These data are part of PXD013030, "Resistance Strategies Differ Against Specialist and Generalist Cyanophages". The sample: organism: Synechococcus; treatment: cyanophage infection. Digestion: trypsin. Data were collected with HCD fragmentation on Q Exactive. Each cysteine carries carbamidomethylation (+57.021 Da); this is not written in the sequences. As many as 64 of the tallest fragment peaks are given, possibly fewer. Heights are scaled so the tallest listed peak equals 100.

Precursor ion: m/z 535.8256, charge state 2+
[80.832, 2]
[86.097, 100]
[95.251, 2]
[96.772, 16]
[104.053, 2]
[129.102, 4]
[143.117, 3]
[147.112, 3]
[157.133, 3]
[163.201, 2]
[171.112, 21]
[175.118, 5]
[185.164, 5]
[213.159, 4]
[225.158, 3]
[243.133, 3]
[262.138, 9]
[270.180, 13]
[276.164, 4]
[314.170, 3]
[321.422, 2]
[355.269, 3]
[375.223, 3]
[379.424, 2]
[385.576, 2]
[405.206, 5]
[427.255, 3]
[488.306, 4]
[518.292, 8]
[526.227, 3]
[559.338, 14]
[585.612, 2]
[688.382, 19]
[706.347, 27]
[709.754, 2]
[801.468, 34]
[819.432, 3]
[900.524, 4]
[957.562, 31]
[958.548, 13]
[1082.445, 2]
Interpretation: IGVLEALIDK, near certain
Modified residues: none
Formula: C49H87N11O15
Theoretical neutral mass: 1069.6383 Da
Precursor mass error: -1.6 ppm
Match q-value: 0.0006
Precursor neutral mass: 1069.637 Da
What each peak is: 86.097 [imm. L/I]; 129.102 [y1-18]; 143.117 [a2]; 147.112 [y1]; 171.112 [b2]; 185.164 [int VL-28]; 213.159 [int VL]; 243.133 [int LE]; 262.138 [y2]; 270.180 [b3]; 314.170 [int LEA]; 375.223 [y3]; 427.255 [int LEAL]; 488.306 [y4]; 559.338 [y5]; 688.382 [y6]; 801.468 [y7]; 900.524 [y8]; 957.562 [y9]
Further peaks fit a co-eluting peptide: ANETMGIALGMIETR, 3+, precursor 536.27. Ions: 175.118 [y1]; 276.164 [y2]; 405.206 [y3]; 518.292 [y4]; 706.347 [y6]; 819.432 [y7]